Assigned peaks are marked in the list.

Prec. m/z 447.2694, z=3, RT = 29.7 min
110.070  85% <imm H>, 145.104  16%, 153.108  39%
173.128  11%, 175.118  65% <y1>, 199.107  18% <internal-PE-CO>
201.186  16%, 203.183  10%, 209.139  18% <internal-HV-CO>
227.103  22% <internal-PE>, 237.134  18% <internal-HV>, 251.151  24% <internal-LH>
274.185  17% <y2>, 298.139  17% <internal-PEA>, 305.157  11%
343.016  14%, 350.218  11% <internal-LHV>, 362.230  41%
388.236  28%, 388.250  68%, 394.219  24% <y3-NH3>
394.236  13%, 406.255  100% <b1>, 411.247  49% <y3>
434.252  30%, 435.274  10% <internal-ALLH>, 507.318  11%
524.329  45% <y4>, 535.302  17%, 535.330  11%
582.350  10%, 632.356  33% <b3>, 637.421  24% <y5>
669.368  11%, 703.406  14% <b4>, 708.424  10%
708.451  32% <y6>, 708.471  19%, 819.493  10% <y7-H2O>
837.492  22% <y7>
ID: (itraq8)-TPEALLHVR
Confidence: 99%
Chemical formula: C53[13C]7H102N17[15N]O16 | Calculated monoisotopic mass: 1338.7926 Da | Precursor error: -4.7 ppm | Matched intensity: 63% | Cleavages seen: 8 of 8 | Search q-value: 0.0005 | Protein match: Glycoprotein IX platelet (GP9, A0ABI7WWX9) | Observed mass: 1338.786 Da | Residues whose order the peaks leave open: none

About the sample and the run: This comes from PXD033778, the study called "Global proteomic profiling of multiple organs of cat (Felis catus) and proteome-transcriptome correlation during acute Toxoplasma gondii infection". The sample was obtained from Felis catus. The sample: time: 7 days post-infection. Digestion of the proteins employed trypsin. Spectra from TripleTOF 5600.